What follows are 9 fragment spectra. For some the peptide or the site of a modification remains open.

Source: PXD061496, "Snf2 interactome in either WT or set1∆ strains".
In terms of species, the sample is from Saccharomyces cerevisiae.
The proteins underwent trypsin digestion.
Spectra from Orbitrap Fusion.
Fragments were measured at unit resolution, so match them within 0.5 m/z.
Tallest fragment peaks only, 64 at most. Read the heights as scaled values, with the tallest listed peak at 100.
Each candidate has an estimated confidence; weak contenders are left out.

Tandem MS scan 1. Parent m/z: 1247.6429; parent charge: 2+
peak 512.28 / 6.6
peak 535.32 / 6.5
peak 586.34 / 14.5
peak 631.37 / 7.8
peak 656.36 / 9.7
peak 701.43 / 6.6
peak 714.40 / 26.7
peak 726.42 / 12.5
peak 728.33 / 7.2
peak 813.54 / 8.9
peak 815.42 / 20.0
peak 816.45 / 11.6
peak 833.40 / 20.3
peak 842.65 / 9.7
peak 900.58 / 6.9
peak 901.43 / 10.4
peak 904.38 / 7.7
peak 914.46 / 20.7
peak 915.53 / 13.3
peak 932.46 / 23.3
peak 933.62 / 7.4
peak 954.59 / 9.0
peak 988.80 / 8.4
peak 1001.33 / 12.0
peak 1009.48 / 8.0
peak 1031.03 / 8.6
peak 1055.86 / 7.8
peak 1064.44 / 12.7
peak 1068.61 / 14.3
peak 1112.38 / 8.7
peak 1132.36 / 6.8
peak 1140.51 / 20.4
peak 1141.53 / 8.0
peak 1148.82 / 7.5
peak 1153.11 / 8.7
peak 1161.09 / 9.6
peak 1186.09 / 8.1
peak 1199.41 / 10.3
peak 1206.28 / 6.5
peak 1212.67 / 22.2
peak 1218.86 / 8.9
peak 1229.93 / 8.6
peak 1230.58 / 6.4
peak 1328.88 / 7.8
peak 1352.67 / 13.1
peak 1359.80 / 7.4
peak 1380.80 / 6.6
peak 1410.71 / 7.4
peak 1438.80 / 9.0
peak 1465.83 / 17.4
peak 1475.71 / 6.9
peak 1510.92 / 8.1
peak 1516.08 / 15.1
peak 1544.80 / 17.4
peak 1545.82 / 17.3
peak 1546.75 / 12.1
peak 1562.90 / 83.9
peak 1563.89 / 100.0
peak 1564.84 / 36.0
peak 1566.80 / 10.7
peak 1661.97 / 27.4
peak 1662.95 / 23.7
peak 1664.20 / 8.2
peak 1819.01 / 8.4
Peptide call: GEELFTGVVPILVE(+57.02)LDGDVNGHK (0.30)
Observed mass: 2493.271 Da
Labelled peaks:
- 726.42: y7
- 954.59: y9
- 1140.51: y10
- 1352.67: y12
- 1465.83: y13
- 1562.90: y14
- 1661.97: y15
- 833.40: b8
- 932.46: b9
- 1544.80: y14-H2O
- 900.58: y17-H2O 2+
- 815.42: b8-H2O
- 914.46: b9-H2O
- 904.38: a9
- 816.45: b8-H2O isotope
- 915.53: b9-H2O isotope
- 933.62: b9 isotope
- 1141.53: y10 isotope
- 1563.89: y14 isotope
- 1662.95: y15 isotope

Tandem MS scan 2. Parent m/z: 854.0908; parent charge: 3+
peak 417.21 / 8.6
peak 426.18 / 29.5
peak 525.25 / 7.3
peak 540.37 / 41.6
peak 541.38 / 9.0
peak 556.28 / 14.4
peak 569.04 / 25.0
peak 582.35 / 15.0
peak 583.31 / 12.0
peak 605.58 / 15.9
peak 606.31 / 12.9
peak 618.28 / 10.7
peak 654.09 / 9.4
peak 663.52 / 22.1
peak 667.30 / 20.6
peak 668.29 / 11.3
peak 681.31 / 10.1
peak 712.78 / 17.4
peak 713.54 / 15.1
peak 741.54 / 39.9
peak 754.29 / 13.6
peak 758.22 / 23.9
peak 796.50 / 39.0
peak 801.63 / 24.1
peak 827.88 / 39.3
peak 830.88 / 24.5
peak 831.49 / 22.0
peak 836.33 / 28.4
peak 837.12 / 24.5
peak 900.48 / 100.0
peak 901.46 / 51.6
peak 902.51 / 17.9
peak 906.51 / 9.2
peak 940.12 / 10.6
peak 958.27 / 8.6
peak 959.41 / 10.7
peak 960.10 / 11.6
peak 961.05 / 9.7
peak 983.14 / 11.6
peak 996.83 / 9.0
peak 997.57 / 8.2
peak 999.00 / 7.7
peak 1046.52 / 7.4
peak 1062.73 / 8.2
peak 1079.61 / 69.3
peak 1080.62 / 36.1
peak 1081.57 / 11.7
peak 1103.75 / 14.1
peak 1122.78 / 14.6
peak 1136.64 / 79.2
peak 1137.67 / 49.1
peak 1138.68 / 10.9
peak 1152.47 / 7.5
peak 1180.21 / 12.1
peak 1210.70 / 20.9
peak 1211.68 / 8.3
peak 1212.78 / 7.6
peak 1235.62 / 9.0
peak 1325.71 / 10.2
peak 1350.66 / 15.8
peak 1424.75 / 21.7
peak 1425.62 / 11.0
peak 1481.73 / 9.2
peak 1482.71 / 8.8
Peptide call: (+57.02)-TPVPSTLM(+15.99)PGGVDVGPSVESYELR (0.50)
Observed mass: 2559.251 Da
Labelled peaks:
- 417.21: y3
- 796.50: y6
- 1079.61: y9
- 540.37: y9 2+
- 1136.64: y10
- 569.04: y10 2+
- 1235.62: y11
- 1350.66: y12
- 754.29: y14 2+
- 830.88: y16 2+
- 1103.75: y21 2+
- 900.48: b8
- 997.57: b9
- 1210.70: b12
- 1325.71: b13
- 663.52: b13 2+
- 1424.75: b14
- 1481.73: b15
- 741.54: b15 2+
- 901.46: b8 isotope
- 1080.62: y9 isotope
- 1137.67: y10 isotope
- 1211.68: b12 isotope
- 1425.62: b14 isotope
- 1482.71: b15 isotope

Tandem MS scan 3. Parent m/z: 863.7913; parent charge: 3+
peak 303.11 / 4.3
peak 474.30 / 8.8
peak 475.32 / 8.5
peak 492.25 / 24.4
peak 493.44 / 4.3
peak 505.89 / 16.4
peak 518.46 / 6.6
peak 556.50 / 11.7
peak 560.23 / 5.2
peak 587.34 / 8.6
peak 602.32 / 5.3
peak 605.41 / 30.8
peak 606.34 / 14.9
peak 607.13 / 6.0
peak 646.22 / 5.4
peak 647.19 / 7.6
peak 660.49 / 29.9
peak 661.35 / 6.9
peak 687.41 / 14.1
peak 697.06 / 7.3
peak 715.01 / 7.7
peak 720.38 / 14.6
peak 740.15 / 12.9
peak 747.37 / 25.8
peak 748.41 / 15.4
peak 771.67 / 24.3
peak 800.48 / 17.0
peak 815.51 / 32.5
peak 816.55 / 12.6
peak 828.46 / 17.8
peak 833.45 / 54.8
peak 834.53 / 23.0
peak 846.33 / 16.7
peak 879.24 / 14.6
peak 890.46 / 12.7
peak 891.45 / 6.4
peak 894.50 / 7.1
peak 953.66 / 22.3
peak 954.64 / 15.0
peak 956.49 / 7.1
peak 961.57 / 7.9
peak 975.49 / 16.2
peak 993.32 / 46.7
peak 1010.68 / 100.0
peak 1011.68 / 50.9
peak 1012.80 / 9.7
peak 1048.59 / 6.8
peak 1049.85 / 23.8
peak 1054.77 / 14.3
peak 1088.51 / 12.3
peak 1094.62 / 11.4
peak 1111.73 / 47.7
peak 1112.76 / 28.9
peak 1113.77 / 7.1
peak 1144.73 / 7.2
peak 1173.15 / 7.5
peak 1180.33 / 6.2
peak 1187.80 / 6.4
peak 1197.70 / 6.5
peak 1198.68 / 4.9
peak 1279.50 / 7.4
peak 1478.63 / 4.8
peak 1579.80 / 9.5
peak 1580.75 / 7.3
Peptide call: SSAFVIDIGASGC(+57.02)NVTPIID(+57.02)GIVVK (0.35)
Observed mass: 2588.352 Da
Labelled peaks:
- 687.41: y6
- 800.48: y7
- 1010.68: y9
- 505.89: y9 2+
- 1111.73: y10
- 556.50: y10 2+
- 771.67: y14 2+
- 879.24: y17 2+
- 993.32: y19 2+
- 1049.85: y20 2+
- 492.25: b5
- 605.41: b6
- 720.38: b7
- 833.45: b8
- 890.46: b9
- 961.57: b10
- 1048.59: b11
- 1478.63: b15
- 740.15: b15 2+
- 1579.80: b16
- 1094.62: y10-NH3
- 474.30: b5-H2O
- 587.34: b6-H2O
- 493.44: b5 isotope
- 606.34: b6 isotope
- 834.53: b8 isotope
- 891.45: b9 isotope
- 1011.68: y9 isotope
- 1112.76: y10 isotope
- 1580.75: b16 isotope

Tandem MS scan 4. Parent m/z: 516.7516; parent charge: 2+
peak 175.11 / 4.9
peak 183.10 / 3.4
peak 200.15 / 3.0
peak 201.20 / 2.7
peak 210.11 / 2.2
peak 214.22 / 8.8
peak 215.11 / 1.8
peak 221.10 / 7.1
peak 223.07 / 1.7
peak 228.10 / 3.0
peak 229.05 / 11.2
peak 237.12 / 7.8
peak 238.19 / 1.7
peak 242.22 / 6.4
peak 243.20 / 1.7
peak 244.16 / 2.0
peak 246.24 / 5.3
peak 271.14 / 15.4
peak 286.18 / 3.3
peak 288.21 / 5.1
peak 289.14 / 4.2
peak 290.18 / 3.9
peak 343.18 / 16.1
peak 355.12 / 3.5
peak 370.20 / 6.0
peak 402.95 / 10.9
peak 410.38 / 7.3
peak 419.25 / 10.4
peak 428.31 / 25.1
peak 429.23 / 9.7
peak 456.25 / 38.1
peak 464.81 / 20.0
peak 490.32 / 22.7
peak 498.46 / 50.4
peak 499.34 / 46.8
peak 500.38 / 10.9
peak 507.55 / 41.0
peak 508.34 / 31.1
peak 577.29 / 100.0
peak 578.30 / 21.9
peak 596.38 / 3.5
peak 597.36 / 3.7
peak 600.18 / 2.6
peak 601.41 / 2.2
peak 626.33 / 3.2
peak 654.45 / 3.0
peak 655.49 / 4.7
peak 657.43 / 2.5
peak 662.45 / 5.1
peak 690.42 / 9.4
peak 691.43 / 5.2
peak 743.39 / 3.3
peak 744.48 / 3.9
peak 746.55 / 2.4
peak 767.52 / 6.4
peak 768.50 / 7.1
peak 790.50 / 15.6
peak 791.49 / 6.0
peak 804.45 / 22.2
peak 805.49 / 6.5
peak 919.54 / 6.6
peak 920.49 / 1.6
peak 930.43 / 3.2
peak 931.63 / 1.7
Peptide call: IN(+0.98)NISAEDR (0.95)
Modified residues: deamidation on N2
Molecular formula: C41H69N13O18
Calculated monoisotopic mass: 1031.4884 Da
Explained intensity: 52%
Observed mass: 1031.489 Da
Labelled peaks:
- 175.11: y1
- 290.18: y2
- 419.25: y3
- 490.32: y4
- 577.29: y5
- 690.42: y6
- 804.45: y7
- 402.95: y7 2+
- 919.54: y8
- 229.05: b2
- 343.18: b3
- 456.25: b4
- 743.39: b7
- 596.38: b6-H2O
- 597.36: b6-NH3
- 428.31: a4
- 507.55: precursor-H2O 2+
- 578.30: y5 isotope
- 691.43: y6 isotope
- 805.49: y7 isotope
- 920.49: y8 isotope

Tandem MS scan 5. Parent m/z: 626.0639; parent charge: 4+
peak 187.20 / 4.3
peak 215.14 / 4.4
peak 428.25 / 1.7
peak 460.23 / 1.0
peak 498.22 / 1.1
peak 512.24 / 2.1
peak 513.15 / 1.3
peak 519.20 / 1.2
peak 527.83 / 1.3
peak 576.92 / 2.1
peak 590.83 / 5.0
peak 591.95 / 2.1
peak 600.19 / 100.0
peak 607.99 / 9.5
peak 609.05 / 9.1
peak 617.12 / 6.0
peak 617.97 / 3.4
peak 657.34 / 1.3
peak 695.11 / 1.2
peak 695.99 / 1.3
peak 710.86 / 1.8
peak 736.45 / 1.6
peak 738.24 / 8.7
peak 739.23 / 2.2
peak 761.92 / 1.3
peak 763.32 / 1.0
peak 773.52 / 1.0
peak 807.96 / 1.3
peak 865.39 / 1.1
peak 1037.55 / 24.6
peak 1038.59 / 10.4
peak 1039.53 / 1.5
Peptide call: LAGADPVLGVEM(+57.02)ASTGEVATFGHSK (0.10) or LAGADPVLGVEMASTGE(+57.02)VATFGHSK (0.10) or LAGADPVLGVEMASTGEVATFGH(+57.02)SK (0.10)
Observed mass: 2500.226 Da
Labelled peaks (first sequence):
- 1037.55: y20 2+ or b21 2+

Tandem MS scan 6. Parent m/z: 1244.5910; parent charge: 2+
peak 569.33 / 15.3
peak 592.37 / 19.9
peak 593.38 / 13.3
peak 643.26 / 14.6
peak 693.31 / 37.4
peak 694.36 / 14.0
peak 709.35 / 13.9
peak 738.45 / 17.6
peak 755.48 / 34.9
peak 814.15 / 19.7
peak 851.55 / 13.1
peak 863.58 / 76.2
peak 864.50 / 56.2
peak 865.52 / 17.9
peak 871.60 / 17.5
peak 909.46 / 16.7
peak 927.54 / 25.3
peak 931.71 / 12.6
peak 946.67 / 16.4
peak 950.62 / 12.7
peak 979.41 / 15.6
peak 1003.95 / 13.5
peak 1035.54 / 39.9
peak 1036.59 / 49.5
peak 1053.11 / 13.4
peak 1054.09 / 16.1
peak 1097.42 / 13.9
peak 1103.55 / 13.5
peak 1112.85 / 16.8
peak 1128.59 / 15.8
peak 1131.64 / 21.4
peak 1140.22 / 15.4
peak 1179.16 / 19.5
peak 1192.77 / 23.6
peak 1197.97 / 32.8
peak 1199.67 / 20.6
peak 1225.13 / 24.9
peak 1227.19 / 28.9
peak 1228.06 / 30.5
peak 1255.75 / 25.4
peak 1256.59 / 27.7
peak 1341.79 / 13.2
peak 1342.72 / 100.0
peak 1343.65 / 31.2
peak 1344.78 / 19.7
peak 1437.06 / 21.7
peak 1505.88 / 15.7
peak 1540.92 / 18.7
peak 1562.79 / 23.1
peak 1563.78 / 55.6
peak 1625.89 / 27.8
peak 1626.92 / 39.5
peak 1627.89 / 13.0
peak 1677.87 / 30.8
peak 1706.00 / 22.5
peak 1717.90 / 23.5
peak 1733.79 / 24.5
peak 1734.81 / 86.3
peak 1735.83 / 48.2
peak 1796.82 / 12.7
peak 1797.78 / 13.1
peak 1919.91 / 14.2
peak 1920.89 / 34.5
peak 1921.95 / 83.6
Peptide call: IPSASIWGNGYSGYGN(+0.98)GITNTTTR (0.90)
Modified residues: deamidation on N16
Molecular formula: C108H162N30O38
Calculated monoisotopic mass: 2487.1666 Da
Explained intensity: 31%
Observed mass: 2487.167 Da
Labelled peaks:
- 592.37: y5
- 693.31: y6
- 863.58: y8
- 1035.54: y10
- 1255.75: y12
- 1342.72: y13
- 1505.88: y14
- 1562.79: y15
- 1733.79: y17
- 1919.91: y18
- 569.33: b6
- 755.48: b7
- 1625.89: b16
- 909.46: b9-NH3
- 1128.59: b11-H2O
- 694.36: y6 isotope
- 1343.65: y13 isotope

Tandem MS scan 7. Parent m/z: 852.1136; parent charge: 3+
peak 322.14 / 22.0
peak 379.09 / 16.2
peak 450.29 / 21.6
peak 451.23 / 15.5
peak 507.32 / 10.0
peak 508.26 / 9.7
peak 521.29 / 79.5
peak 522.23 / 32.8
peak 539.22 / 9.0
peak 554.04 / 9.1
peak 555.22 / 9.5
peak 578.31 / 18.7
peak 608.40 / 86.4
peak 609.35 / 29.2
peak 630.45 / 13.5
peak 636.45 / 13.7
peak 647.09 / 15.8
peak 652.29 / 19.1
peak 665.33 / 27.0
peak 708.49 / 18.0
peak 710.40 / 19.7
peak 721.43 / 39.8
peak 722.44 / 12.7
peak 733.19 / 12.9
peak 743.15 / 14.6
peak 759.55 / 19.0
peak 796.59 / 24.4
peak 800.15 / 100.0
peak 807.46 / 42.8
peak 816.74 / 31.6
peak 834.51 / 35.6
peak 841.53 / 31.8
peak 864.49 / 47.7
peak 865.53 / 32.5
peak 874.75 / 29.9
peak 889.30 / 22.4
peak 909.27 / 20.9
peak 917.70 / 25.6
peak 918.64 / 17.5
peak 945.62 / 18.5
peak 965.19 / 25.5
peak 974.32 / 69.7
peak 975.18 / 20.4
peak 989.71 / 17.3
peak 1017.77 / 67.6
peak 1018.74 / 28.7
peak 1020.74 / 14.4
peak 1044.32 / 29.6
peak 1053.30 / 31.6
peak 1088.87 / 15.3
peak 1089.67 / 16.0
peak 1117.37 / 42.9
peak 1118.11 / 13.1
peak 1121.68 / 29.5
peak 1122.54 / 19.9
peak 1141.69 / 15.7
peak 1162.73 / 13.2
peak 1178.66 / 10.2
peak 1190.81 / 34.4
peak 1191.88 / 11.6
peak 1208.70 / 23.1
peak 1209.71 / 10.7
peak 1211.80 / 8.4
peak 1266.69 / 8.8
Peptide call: GEHISAIVPGQSISGTLE(+57.02)LSAQFR (0.50) or (+57.02)-GEHISAIVPGQSISGTLELSAQFR (0.10)
Observed mass: 2553.319 Da
Labelled peaks (first sequence):
- 322.14: y2
- 450.29: y3
- 521.29: y4
- 608.40: y5
- 721.43: y6
- 1121.68: y9
- 1178.66: y10
- 874.75: y16 2+
- 807.46: b8
- 1089.67: b11
- 917.70: b18 2+
- 974.32: b19 2+
- 1017.77: b20 2+
- 1053.30: b21 2+
- 1117.37: b22 2+
- 1190.81: b23 2+
- 636.45: b13-H2O 2+
- 965.19: b19-H2O 2+
- 708.49: b7 or b15-H2O 2+
- 522.23: y4 isotope
- 609.35: y5 isotope
- 722.44: y6 isotope
- 1122.54: y9 isotope

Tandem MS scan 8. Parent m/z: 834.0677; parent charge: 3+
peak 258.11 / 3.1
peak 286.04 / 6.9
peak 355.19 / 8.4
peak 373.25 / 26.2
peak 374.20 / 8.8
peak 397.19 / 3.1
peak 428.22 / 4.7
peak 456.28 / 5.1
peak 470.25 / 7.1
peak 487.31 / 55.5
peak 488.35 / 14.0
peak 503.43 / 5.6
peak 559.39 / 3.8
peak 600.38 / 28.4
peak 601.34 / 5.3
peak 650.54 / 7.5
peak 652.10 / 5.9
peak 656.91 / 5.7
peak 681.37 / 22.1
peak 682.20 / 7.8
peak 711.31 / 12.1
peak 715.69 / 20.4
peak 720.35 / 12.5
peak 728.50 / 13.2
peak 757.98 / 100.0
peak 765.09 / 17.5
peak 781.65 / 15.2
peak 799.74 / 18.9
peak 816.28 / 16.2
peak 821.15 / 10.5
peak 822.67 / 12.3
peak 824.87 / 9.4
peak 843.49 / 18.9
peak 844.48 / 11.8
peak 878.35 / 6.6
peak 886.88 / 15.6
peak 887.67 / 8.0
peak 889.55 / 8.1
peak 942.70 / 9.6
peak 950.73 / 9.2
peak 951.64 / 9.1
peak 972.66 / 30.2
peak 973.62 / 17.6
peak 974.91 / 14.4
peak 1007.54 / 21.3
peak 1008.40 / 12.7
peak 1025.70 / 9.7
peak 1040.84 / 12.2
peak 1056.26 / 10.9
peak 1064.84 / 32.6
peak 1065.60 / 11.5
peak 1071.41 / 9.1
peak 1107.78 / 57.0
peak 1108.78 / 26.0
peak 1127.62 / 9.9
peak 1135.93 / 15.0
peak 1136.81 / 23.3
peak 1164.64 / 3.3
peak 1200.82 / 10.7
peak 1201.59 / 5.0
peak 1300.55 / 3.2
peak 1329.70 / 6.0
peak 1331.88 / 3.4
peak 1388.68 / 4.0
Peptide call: (+27.99)-KIC(+57.02)NHPFVFEEVEDQINPTR (0.60) or K(+27.99)IC(+57.02)NHPFVFEEVEDQINPTR (0.25)
Observed mass: 2499.181 Da
Labelled peaks (first sequence):
- 373.25: y3
- 487.31: y4
- 600.38: y5
- 728.50: y6
- 843.49: y7
- 972.66: y8
- 1329.70: y11
- 681.37: b5
- 1300.55: b10
- 715.69: b11 2+
- 765.09: b12 2+
- 886.88: b14 2+
- 1064.84: b17 2+
- 258.11: y2-H2O
- 355.19: y3-H2O
- 470.25: y4-NH3
- 1007.54: b16 2+ or b8-NH3
- 374.20: y3 isotope
- 488.35: y4 isotope
- 601.34: y5 isotope
- 682.20: b5 isotope
- 844.48: y7 isotope
- 973.62: y8 isotope

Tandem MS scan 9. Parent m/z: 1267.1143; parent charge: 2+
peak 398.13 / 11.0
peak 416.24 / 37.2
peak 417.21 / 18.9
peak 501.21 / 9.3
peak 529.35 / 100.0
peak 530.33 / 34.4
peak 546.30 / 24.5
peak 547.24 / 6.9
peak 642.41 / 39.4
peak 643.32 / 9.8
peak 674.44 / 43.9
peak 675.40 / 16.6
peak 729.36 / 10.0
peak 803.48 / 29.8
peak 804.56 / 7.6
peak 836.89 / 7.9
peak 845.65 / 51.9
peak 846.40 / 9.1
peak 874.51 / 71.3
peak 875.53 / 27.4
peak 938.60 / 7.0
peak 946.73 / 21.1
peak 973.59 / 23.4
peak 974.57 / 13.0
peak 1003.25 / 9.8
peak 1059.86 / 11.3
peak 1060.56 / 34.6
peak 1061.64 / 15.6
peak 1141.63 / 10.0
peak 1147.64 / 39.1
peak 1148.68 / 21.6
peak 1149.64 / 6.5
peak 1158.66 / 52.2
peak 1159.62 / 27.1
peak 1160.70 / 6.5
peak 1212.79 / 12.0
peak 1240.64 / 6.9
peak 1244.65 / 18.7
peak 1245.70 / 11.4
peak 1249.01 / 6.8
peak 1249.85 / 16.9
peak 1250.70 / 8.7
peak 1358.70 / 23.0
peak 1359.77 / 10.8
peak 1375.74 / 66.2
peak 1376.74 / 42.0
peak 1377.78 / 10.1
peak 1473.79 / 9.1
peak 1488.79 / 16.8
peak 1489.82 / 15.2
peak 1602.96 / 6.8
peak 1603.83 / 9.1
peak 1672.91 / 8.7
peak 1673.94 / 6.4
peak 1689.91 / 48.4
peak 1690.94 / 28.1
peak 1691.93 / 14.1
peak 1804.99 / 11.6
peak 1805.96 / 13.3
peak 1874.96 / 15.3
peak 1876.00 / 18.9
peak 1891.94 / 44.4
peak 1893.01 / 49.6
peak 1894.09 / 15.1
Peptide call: (+27.99)-C(+57.02)LNLISDSNINNSSVAEKEEIR (0.90)
Modified residues: formylation on the N-terminus and carbamidomethylation on C1
Molecular formula: C103H173N31O41S
Calculated monoisotopic mass: 2532.2126 Da
Explained intensity: 87%
Observed mass: 2532.214 Da
Labelled peaks:
- 546.30: y4
- 674.44: y5
- 803.48: y6
- 874.51: y7
- 973.59: y8
- 1060.56: y9
- 1147.64: y10
- 1375.74: y12
- 1488.79: y13
- 1602.96: y14
- 1689.91: y15
- 845.65: y15 2+
- 1804.99: y16
- 1891.94: y17
- 946.73: y17 2+
- 1003.25: y18 2+
- 1059.86: y19 2+
- 416.24: b3
- 529.35: b4
- 642.41: b5
- 729.36: b6
- 1158.66: b10
- 1473.79: b13
- 1672.91: y15-NH3
- 1874.96: y17-NH3
- 398.13: b3-H2O
- 1141.63: b10-NH3
- 1244.65: y11-NH3 or a11
- 1358.70: y12-NH3 or a12
- 530.33: b4 isotope
- 547.24: y4 isotope
- 643.32: b5 isotope
- 675.40: y5 isotope
- 804.56: y6 isotope
- 875.53: y7 isotope
- 974.57: y8 isotope
- 1061.64: y9 isotope
- 1148.68: y10 isotope
- 1159.62: b10 isotope
- 1376.74: y12 isotope
- 1489.82: y13 isotope
- 1673.94: y15-NH3 isotope
- 1690.94: y15 isotope
- 1805.96: y16 isotope
- 1876.00: y17-NH3 isotope
- 1893.01: y17 isotope